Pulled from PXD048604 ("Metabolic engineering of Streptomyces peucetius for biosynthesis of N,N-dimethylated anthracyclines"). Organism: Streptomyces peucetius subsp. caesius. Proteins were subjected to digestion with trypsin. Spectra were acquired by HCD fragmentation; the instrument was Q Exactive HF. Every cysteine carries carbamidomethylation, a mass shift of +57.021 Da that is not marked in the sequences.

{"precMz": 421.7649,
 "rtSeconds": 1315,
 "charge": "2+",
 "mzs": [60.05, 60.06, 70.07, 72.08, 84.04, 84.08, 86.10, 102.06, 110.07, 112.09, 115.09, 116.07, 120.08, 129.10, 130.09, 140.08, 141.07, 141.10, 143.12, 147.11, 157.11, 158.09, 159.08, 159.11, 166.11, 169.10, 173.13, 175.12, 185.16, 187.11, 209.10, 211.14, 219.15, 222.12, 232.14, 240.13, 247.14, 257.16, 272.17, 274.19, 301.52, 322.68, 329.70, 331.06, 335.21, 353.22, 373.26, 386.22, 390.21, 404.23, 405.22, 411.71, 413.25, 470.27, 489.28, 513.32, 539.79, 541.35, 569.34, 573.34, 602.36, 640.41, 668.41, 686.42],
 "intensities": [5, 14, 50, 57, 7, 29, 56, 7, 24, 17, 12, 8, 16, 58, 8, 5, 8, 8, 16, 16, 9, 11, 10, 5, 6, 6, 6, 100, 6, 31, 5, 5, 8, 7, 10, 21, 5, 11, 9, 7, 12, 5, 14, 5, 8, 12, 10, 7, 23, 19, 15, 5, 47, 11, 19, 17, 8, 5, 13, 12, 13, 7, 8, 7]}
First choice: RLAEVVR
How sure: 85%
Competing matches: RLDLAVR (prob. 15%)
The evidence is split between these peptides.
Modified residues: none | Chemical formula: C36H67N13O10 | Calculated monoisotopic mass: 841.5134 Da | Matched intensity: 40% | Backbone bonds with an ion: 5 of 6 | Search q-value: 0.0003 | Neutral mass: 841.515 Da | Order not fixed by the main ion series: A3-E4
Fragment ions (best match):
ion	m/z
imm. V	72.08
imm. E-H2O	84.04
imm. L/I	86.10
imm. E	102.06
imm. R-NH3	112.09
y1-H2O	157.11
y1-NH3	158.09
y1	175.12
y2-NH3	257.16
y2	274.19
y3	373.26
precursor-NH3²⁺	413.25
b4	470.27
a5	541.35
b5	569.34
y5	573.34
a6	640.41
b6	668.41
y6	686.42